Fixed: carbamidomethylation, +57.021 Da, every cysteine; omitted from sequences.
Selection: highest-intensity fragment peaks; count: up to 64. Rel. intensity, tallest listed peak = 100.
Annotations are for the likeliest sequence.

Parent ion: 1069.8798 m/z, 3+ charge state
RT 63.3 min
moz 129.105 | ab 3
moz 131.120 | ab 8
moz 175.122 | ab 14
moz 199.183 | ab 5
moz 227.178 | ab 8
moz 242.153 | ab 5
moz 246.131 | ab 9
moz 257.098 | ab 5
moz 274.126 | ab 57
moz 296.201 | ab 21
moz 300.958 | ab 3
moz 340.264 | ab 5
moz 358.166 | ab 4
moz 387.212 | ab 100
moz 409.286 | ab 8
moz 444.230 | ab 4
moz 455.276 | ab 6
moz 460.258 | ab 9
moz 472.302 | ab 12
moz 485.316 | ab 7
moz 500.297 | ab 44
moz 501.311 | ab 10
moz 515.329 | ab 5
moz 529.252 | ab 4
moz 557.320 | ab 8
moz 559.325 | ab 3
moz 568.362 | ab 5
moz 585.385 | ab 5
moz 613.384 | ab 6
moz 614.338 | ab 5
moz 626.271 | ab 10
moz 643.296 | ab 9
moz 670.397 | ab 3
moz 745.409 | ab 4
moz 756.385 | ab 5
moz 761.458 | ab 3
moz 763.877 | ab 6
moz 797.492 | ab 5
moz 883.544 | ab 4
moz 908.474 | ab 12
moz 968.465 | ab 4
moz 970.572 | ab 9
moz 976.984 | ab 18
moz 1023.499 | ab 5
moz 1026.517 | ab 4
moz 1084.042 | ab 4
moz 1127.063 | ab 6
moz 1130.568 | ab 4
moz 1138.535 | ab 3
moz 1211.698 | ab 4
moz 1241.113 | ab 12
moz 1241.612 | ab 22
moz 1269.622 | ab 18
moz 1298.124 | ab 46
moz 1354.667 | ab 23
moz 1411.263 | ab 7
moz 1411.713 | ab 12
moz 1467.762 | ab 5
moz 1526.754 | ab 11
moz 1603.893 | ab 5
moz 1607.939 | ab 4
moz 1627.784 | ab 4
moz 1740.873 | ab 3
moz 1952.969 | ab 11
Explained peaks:
  175.122 y1
  199.183 internal LL-CO
  227.178 internal LL
  246.131 a2
  274.126 b2
  340.264 internal LLL
  387.212 b3
  460.258 y4
  472.302 a4
  500.297 b4
  529.252 internal PMSNV
  559.325 y5
  585.385 a5
  613.384 b5
  670.397 b6
  745.409 y6
  763.877 y12++
  908.474 y7
  968.465 y16-NH3++
  976.984 y16++
  1023.499 y8
  1026.517 y17++
  1127.063 y19++
  1138.535 y9
  1241.113 y21++
  1241.612 y21++ isotope
  1269.622 y22++
  1298.124 y23++
  1354.667 y24++
  1467.762 b14
  1526.754 y12
  1627.784 y13
  1740.873 y14
  1952.969 y16
Candidate peptides:
1. ICLLLGGPMSNVPDLTPYKDDYWVGIDR: 0.99
Modifications: only the fixed ones | Elemental formula: C145H223N35O43S2 | Calculated monoisotopic mass: 3206.5780 Da | Precursor error: +12.3 ppm | Matched intensity: 72% | Bond coverage: 19 of 27 | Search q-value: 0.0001 | Protein's organism: Brochothrix thermosphacta | Residues the ladder does not order: I1-C2, P8-M9, S10-N11, P13-D14, P17-K19, G25-D27

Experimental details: Recorded for this sample: material: bacterial cells; medium: meat simulation medium; time: exponential growth phase. The peptides come from proteins digested with trypsin. The instrument was Q Exactive HF-X, and the fragmentation method was HCD.